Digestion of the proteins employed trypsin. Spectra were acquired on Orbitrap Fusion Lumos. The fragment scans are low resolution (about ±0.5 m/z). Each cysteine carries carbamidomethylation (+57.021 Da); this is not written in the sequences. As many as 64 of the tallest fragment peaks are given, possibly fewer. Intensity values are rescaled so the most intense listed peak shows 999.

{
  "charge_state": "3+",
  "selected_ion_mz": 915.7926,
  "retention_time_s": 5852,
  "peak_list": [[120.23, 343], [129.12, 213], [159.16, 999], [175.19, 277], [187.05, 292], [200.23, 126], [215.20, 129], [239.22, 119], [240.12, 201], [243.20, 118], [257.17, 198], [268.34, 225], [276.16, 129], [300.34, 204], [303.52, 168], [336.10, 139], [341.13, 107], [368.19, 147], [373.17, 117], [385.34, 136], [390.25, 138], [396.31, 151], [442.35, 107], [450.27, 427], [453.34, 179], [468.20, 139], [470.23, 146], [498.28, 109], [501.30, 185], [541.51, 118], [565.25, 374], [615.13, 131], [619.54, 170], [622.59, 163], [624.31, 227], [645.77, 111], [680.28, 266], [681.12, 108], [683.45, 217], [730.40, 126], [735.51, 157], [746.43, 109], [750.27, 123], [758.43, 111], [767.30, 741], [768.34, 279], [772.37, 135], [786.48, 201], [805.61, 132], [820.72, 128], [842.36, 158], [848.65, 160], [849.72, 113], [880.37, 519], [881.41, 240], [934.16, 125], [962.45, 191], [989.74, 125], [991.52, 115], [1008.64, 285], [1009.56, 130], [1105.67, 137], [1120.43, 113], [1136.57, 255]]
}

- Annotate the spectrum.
  - 175.19: y_1
- 450.27: y_3
- 565.25: y_4
- 680.28: y_5
- 767.30: y_6
- 880.37: y_7
- 1136.57: y_9
- 187.05: b_2
- 373.17: b_3
- 470.23: b_4
- 805.61: b_15 2+
- 750.27: y_6-NH3
- 120.23: imm(F)
- 159.16: imm(W)
- 681.12: y_5 isotope
- 881.41: y_7 isotope

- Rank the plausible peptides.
  EGWPGIKPEILGGFQQQLSDDFQR
Chance of being right: 0.99

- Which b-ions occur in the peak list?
  b2, b3, b4 and b15.